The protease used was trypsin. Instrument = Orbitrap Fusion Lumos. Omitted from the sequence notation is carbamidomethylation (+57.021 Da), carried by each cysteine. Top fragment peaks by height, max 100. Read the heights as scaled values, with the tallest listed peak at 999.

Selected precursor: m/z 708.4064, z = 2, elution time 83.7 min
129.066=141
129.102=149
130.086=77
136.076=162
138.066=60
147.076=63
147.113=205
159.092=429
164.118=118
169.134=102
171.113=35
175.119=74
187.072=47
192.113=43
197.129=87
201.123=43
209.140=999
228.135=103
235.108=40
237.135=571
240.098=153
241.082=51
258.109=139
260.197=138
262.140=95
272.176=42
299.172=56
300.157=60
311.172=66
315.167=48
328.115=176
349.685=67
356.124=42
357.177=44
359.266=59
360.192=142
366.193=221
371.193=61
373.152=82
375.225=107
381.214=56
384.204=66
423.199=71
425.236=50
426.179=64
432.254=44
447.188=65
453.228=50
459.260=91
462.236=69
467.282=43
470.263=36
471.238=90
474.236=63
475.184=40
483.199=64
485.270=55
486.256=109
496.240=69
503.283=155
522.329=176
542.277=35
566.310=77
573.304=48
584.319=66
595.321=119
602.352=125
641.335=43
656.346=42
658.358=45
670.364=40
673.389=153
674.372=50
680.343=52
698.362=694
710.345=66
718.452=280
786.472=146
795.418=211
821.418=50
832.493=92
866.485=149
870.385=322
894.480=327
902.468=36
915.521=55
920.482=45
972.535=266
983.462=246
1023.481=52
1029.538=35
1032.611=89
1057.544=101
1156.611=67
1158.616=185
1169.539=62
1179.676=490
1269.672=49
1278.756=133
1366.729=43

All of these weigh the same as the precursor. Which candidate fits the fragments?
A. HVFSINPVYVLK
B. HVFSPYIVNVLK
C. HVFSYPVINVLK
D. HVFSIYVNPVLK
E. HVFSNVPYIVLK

Candidate A.

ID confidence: 99%
Ion assignments: 129.102 is y1-H2O; 130.086 is y1-NH3; 136.076 is Imm-Y; 147.113 is y1; 169.134 is int(PV-CO); 197.129 is int(PV); 201.123 is int(SI); 209.140 is a2; 228.135 is int(IN); 235.108 is int(FS); 237.135 is b2; 260.197 is y2; 311.172 is int(NPV); 315.167 is int(SIN); 349.685 is b6++; 359.266 is y3; 360.192 is int(PVY); 366.193 is b3-H2O; 384.204 is b3; 453.228 is b4-H2O; 459.260 is int(PVYV); 462.236 is int(FSIN); 471.238 is b4; 474.236 is int(NPVY); 522.329 is y4; 566.310 is b5-H2O; 584.319 is b5; 670.364 is a6; 698.362 is b6; 718.452 is y6; 795.418 is b7; 832.493 is y7; 866.485 is a8; 894.480 is b8; 1032.611 is y9; 1057.544 is b9; 1156.611 is b10; 1179.676 is y10; 1278.756 is y11